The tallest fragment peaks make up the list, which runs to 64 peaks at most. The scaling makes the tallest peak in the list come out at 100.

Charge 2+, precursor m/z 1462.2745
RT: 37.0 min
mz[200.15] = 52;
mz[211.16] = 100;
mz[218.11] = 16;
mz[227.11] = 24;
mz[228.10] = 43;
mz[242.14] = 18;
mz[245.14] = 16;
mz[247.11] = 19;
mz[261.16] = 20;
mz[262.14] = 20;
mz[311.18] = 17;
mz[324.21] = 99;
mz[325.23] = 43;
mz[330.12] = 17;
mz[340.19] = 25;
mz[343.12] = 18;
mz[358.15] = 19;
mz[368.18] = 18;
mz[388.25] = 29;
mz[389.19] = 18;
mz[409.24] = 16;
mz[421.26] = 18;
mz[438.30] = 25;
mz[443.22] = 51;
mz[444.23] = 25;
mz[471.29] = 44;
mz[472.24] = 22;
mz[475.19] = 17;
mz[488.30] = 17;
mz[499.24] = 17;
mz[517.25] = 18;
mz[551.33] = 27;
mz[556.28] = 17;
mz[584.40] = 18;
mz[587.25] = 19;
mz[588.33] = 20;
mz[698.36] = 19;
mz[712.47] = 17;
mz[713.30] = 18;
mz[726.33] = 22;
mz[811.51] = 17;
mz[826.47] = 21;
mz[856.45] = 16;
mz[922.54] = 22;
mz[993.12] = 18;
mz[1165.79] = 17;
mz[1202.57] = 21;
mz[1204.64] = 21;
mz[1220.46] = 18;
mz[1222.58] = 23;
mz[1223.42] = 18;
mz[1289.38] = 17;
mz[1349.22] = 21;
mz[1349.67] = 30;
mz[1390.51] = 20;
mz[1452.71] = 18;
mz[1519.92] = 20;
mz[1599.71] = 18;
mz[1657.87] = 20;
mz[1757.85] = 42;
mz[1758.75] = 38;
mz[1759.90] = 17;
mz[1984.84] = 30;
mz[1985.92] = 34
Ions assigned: 200.15 a2, 211.16 b2-NH3, 218.11 y2, 228.10 b2, 388.25 y4, 421.26 b4-NH3, 438.30 b4, 499.24 y5-H2O, 517.25 y5, 551.33 b5, 588.33 y6, 698.36 b6, 811.51 b7, 922.54 b8-NH3, 993.12 y18 2+, 1222.58 y11, 1223.42 y11 isotope, 1452.71 y13, 1599.71 y14, 1757.85 y16, 1758.75 y16 isotope, 1984.84 y18, 1985.92 y18 isotope
Best candidate: NIPLLFLQNITGFMVGREYEAEGIAK, very high
Elemental formula: C134H211N33O38S; Theoretical neutral mass: 2922.5314 Da; Protein match: Methylcrotonoyl-CoA carboxylase beta chain, mitochondrial (MCCC2, Q9HCC0); Position in protein: 395-420; Protein's organism: Homo sapiens; Precursor neutral mass: 2922.534 Da

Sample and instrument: This one is from Homo sapiens. Recorded for this sample: strain: HEK293A; material: cells; genotype: co-transfected NTD-RRP1B and CTD-PP1g split TurboID; treatment: biotin labeling; time: 4 h biotin labeling; extract: streptavidin affinity purification, on-bead digestion. Digestion was done with trypsin. Spectra from LTQ Orbitrap, fragmentation method HCD. Low-resolution MS/MS; allow 0.5 m/z on fragment masses.